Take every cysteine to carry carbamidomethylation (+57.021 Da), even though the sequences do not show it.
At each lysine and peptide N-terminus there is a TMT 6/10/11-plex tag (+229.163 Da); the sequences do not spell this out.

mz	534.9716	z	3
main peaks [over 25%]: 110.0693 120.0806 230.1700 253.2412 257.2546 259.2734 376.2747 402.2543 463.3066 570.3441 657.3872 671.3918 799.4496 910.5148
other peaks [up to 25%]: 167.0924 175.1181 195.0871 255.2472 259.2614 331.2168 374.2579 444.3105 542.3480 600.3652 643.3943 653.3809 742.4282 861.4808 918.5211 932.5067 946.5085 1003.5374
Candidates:
#1 TAPATAGFGHSK, probability 99%
PTMs: only the fixed ones
Monoisotopic mass: 1601.8931 Da
Explained intensity: 67%
Bond coverage: 10 of 11
Observed mass: 1601.893 Da
Order not shown by the fragments: P3-A4
Fragment assignments:
  110.0693 Imm-H
  120.0806 Imm-F
  167.0924 internal GH-CO
  195.0871 internal GH
  230.1700 cleaved tag
  331.2168 b1
  374.2579 a2
  376.2747 y1
  402.2543 b2
  463.3066 y2
  542.3480 a4
  570.3441 b4
  600.3652 y3
  643.3943 a5
  653.3809 b5-H2O
  657.3872 y4
  671.3918 b5
  742.4282 b6
  799.4496 b7
  861.4808 y6
  918.5211 a8
  932.5067 y7
  946.5085 b8
  1003.5374 b9

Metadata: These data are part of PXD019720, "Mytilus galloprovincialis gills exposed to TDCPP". The sample is from Mytilus galloprovincialis. Sample details: run type: fraction series; material: gills; mixed conditions: control, solvent control (acetone) and TDCPP 10 µg/L at 7 and 28 days; extract: high pH reversed-phase peptide fraction; fraction: fraction 6. The digestion used trypsin. The experiment used LTQ Orbitrap Elite as its mass spectrometer.